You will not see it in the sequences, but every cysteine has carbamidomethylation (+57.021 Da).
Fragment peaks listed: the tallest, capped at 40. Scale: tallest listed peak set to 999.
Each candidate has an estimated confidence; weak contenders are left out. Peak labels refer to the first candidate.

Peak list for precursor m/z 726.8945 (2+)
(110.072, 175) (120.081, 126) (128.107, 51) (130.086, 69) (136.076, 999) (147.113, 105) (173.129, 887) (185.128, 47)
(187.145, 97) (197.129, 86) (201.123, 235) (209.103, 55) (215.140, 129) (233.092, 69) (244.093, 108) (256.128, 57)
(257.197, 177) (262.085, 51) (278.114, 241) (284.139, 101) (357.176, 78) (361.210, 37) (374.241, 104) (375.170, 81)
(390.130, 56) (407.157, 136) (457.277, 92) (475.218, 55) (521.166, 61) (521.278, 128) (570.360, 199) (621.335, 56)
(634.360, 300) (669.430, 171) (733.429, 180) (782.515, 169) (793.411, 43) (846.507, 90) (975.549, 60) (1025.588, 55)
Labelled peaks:
ion	m/z
y1 +K	147.113
y3 +NL	374.241
y4 +M[Oxidation]	521.278
y5 +L	634.360
y6 +V	733.429
y7 +L	846.507
y8 +E	975.549
b2 +SI	201.123
y1-17	130.086
y4-64	457.277
y5-64	570.360
y6-64	669.430
y7-64	782.515
a2	173.129
internal-NE	244.093
internal-M[Oxidation]N	262.085
internal-YN	278.114
internal-NEL	357.176
internal-LM[Oxidation]N	375.170
internal-YNE	407.157
immonium Y	136.076
Putative peptide: SIYNELVLM[Oxidation]NLK
Probability correct: 0.99
Mass error: +3.5 ppm
Intensity explained: 75%
Bond coverage: 8 of 11
Residues whose order the peaks leave open: S1-I2, Y3-N4, N10-L11

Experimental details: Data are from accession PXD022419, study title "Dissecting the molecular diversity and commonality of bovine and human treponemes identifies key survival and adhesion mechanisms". Cleavage enzyme: trypsin. MS used: Q Exactive.